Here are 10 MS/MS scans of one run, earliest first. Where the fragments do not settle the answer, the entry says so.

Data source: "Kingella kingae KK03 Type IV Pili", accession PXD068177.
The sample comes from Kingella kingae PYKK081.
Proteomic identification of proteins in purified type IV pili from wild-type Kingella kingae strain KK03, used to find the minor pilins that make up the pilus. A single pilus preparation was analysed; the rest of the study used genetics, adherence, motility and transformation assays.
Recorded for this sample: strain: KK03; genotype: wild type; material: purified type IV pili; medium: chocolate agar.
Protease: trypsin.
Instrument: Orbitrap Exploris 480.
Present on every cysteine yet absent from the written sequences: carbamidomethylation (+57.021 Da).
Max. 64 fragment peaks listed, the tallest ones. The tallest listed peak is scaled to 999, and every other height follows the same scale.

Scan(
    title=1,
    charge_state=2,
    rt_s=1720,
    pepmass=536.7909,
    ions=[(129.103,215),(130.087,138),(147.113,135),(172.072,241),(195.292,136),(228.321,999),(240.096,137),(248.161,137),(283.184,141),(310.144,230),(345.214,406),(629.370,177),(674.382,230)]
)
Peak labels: 147.11: y_1; 674.38: y_7; 172.07: b_2; 129.10: y_1-H2O; 130.09: y_1-NH3
Possible peptides:
#1 GNVQSAAQIGK (strong)
Modified residues: none | Precursor mass error: -0.0 ppm | Bond coverage: 3 of 10 | Source protein: ABC-type taurine transport system, periplasmic component (NCTC10529_01355, A0AAX2J5M7) | Species: Kingella kingae | Residues the ladder does not order: G1-N2, V3-Q4, S5-G10

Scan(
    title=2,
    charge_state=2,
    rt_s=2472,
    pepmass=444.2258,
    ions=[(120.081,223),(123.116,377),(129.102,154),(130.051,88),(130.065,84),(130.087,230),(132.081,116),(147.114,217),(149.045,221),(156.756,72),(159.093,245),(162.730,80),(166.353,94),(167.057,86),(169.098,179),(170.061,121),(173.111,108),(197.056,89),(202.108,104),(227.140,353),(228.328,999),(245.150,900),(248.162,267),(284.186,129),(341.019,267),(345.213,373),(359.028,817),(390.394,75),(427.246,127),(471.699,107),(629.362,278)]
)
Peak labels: no ion series assigned
Possible peptides: no reliable match

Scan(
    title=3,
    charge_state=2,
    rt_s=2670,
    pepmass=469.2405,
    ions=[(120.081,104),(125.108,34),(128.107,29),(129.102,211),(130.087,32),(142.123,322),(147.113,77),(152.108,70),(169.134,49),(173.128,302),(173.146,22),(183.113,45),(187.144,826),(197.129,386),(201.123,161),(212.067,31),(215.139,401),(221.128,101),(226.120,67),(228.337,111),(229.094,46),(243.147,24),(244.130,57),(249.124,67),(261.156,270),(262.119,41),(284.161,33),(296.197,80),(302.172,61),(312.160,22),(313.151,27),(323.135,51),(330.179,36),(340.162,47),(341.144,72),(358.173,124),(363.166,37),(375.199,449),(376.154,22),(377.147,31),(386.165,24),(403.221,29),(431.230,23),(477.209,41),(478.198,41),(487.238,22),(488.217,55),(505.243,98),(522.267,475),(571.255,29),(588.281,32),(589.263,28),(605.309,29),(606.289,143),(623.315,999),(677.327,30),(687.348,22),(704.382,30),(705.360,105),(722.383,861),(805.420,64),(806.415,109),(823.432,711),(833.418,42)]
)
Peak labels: no ion series assigned
Possible peptides: unassigned
Some peaks fit a peptide that may have been co-isolated: ITVTFNNK, charge 2, m/z 468.76; its peaks: 147.11: y_1; 215.14: b_2; 261.16: y_2; 375.20: y_3; 522.27: y_4; 623.32: y_5; 722.38: y_6; 823.43: y_7

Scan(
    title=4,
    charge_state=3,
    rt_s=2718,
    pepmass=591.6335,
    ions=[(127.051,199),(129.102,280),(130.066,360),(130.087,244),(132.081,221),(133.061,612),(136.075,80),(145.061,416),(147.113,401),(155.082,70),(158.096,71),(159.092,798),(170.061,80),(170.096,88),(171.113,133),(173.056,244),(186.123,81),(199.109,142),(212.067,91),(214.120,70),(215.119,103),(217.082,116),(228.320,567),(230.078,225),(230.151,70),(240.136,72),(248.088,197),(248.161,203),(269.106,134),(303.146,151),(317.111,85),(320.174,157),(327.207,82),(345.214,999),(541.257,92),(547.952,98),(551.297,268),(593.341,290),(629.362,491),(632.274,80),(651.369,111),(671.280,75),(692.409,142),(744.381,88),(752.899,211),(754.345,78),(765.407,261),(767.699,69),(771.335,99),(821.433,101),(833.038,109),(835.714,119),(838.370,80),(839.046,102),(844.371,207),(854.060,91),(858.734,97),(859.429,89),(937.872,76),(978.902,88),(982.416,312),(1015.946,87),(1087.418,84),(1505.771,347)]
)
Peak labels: 593.34: y_5; 692.41: y_6; 752.90: y_13++; 821.43: y_14++; 547.95: y_14+++; 269.11: b_2; 982.42: b_8; 744.38: y_13-NH3++
Possible peptides:
#1 MHQERGDQVVFITGR (strong)
Modified residues: none | Precursor mass error: -0.1 ppm | Bond coverage: 5 of 14 | Source protein: Class B acid phosphatase (aphA, A0AAX2J241) | Species: Kingella kingae | Residues the ladder does not order: Q3-Q8, F11-R15

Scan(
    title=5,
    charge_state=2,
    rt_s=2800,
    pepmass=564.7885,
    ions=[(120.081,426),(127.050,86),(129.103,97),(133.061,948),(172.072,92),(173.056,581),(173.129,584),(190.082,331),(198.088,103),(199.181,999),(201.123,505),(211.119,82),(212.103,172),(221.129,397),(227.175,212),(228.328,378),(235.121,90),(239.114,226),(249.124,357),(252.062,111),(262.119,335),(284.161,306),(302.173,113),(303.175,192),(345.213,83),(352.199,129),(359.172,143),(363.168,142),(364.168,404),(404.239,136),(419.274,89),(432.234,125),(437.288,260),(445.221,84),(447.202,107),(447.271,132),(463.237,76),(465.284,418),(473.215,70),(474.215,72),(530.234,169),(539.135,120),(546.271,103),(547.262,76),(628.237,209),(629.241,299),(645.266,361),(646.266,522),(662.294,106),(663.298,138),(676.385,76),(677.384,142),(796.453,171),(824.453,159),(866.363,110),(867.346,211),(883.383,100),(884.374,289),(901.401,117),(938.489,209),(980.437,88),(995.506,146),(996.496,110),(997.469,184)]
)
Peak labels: no ion series assigned
Possible peptides: unidentified

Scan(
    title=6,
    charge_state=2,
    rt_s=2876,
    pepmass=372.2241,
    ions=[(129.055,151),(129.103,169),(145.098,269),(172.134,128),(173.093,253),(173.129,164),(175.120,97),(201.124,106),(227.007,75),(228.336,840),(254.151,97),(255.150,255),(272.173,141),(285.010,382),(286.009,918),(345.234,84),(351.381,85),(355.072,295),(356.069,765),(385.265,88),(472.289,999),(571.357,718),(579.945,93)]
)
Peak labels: 175.12: y_1; 272.17: y_2; 472.29: y_4; 255.15: y_2-NH3; 254.15: b_3-H2O
Possible peptides:
#1 TLGLSPR (weak)

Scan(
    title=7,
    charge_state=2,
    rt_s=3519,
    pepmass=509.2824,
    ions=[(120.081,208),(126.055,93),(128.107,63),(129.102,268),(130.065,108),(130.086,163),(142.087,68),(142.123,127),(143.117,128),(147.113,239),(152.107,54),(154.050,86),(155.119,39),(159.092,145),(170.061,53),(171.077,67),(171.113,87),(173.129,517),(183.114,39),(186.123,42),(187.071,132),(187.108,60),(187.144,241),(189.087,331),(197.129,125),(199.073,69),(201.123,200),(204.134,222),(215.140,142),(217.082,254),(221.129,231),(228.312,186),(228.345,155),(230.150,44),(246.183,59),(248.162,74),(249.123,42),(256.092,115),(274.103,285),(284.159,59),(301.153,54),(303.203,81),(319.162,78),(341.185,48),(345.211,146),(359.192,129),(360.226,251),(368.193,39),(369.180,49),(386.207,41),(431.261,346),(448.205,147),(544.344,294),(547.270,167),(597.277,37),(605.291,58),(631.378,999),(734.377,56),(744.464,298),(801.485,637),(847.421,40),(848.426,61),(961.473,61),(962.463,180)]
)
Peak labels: no ion series assigned
Possible peptides: no peptide assigned

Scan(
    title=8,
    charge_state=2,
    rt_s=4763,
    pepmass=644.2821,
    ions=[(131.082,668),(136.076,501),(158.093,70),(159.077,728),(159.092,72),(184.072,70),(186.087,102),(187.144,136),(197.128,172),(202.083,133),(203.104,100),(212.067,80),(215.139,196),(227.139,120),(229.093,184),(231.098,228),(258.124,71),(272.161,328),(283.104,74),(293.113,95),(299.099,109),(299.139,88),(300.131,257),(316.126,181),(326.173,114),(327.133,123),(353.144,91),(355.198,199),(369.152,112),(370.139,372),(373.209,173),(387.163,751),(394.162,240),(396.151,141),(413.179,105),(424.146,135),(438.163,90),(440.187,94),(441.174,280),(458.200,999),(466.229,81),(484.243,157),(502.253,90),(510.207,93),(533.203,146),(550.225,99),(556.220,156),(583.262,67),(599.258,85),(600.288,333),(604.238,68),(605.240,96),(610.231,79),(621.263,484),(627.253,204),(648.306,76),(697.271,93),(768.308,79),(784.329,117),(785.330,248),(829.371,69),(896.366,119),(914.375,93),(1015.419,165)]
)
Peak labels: no ion series assigned
Possible peptides: no peptide assigned

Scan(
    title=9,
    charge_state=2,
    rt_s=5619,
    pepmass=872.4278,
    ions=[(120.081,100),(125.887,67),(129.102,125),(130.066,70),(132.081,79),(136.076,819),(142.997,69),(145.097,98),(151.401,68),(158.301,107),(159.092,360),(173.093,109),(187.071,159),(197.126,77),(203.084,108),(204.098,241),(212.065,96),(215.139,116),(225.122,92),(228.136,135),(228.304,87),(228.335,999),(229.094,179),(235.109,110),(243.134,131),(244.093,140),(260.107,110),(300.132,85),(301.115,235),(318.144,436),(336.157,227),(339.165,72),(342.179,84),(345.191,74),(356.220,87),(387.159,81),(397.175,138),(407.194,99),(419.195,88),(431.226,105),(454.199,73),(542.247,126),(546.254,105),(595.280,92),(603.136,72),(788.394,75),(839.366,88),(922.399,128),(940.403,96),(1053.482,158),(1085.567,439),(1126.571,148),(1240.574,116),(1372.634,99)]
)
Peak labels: no ion series assigned
Possible peptides: none found

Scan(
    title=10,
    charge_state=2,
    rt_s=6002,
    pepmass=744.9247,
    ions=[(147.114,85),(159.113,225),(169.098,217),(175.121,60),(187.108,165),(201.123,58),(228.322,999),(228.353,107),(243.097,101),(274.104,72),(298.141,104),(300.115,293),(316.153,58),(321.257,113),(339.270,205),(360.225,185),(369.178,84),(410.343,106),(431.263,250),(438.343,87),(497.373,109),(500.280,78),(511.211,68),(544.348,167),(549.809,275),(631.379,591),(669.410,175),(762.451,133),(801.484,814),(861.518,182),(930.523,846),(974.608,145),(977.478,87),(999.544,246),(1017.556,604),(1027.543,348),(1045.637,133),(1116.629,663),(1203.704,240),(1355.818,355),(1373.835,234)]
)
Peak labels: 175.12: y_1; 762.45: y_6; 861.52: y_7; 431.26: y_7++; 974.61: y_8; 1045.64: y_9; 1203.70: y_11; 1373.84: y_13; 1355.82: y_13-H2O
Possible peptides:
#1 DGISAAIVFLDLVR (strong)
Modified residues: none | Precursor mass error: +0.0 ppm | Bond coverage: 7 of 13 | Source protein: Probable phosphomannomutase (NCTC10529_00905, A0AAX2J579) | Species: Kingella kingae | Residues the ladder does not order: G2-I3, S4-A5, F9-V13